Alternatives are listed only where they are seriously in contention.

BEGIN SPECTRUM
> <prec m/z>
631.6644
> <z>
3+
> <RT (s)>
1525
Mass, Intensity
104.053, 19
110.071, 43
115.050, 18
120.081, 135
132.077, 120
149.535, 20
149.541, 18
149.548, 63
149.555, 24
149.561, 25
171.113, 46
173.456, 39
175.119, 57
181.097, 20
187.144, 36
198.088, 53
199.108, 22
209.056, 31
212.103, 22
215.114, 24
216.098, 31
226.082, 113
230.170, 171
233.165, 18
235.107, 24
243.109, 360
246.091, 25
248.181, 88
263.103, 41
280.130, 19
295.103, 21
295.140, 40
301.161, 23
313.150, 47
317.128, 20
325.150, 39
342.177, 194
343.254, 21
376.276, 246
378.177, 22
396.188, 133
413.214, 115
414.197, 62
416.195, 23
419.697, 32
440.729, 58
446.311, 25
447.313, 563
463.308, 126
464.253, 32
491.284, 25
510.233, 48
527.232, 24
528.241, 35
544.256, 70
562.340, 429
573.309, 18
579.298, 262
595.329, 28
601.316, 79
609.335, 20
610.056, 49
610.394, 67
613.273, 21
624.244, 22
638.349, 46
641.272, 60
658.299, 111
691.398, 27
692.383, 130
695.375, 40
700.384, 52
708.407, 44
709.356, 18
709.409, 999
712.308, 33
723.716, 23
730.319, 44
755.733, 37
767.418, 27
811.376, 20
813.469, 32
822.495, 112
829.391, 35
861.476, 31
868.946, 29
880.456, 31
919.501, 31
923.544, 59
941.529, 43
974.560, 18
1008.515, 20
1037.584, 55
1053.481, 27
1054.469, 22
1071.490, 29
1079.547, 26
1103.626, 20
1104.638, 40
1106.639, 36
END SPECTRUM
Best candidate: NQVAMNPTNTIFDAK[TMT6plex] [confident]
Error: +2.6 ppm; Species: Homo sapiens; Order not fixed by the main ion series: N1-Q2, P7-T8
Ion assignments: 104.05 is imm. M, 120.08 is imm. F, 171.11 is VA internal, 181.10 is PT-H2O internal, 198.09 is TN-H2O internal, 199.11 is PT internal, 212.10 is NP internal, 215.11 is a2, 216.10 is TN internal, 226.08 is b2-NH3, 230.17 is intact tag, 235.11 is FD-CO internal, 243.11 is b2, 246.09 is MN internal, 263.10 is FD internal, 295.14 is NPT-H2O internal, 313.15 is NPT internal, 317.13 is AMN internal, 325.15 is b3-NH3, 342.18 is b3, 376.28 is y1, 396.19 is b4-NH3, 413.21 is b4, 414.20 is PTNT internal, 416.20 is VAMN internal, 447.31 is y2, 527.23 is b5-NH3, 544.26 is b5, 562.34 is y3, 609.34 is y9-H2O²⁺, 641.27 is b6-NH3, 658.30 is b6, 691.40 is y4-H2O, 692.38 is y4-NH3, 709.41 is y4, 822.50 is y5, 923.54 is y6, 1037.58 is y7, 1053.48 is b10-H2O, 1054.47 is b10-NH3, 1071.49 is b10

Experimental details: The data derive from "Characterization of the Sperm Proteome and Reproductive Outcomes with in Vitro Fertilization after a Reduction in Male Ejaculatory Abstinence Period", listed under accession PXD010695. Sample: Homo sapiens. Conditions of this sample: material: sperm from semen; clinical group: normal. The proteins underwent trypsin digestion. The spectra come from Orbitrap Fusion, and fragmentation was by HCD.